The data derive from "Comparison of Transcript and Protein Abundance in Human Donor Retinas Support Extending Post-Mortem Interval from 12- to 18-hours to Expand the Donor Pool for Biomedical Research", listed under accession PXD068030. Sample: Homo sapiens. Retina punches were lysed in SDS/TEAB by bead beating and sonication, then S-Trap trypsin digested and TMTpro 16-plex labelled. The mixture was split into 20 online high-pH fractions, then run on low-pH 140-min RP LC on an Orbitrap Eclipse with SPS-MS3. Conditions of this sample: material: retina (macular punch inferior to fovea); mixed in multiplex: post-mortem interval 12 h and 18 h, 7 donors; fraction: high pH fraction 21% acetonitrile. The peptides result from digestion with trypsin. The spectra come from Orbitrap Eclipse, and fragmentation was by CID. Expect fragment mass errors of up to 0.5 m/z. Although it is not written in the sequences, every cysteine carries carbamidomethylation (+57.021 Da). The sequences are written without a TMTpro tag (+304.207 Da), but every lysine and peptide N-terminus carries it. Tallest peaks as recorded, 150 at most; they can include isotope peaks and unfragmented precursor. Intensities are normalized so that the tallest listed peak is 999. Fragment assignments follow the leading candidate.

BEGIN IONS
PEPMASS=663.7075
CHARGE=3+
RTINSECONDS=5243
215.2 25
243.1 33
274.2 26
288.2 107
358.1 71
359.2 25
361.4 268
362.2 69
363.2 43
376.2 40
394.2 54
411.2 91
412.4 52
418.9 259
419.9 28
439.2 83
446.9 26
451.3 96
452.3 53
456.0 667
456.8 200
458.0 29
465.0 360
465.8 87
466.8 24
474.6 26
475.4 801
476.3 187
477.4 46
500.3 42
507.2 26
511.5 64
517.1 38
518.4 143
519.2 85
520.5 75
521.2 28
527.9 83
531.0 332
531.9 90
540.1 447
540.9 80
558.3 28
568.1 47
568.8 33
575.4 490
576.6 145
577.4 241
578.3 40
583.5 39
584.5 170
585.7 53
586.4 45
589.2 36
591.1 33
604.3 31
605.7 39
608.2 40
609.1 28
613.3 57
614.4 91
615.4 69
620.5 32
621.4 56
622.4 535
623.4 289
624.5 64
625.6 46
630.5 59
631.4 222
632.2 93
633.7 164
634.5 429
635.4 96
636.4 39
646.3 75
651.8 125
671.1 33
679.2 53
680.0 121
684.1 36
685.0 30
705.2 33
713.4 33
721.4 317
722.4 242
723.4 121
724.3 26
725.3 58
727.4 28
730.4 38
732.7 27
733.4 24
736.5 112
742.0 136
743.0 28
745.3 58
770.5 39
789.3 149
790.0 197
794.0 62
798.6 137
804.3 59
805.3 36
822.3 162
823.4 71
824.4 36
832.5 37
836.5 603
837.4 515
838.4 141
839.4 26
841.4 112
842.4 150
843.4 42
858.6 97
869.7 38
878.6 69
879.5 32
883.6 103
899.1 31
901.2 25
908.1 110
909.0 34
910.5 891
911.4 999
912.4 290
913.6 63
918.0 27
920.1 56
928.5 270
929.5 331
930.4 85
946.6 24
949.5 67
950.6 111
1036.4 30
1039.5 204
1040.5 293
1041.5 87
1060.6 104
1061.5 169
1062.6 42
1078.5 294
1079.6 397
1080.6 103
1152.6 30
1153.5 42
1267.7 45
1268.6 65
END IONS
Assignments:
451.3 y1 +K
614.4 y2 +Y
1040.5 y6
577.4 y7 2+ +I
634.5 b3 +TIN[Deamidated]
721.4 b4 +S
836.5 b5 +D
949.5 b6 +I
475.4 b6 2+
575.4 b8 2+ +SI
635.4 b3 iso1
1041.5 y6 iso1
Top hit: TIN[Deamidated]SDISIPEYK
Certainty: 70%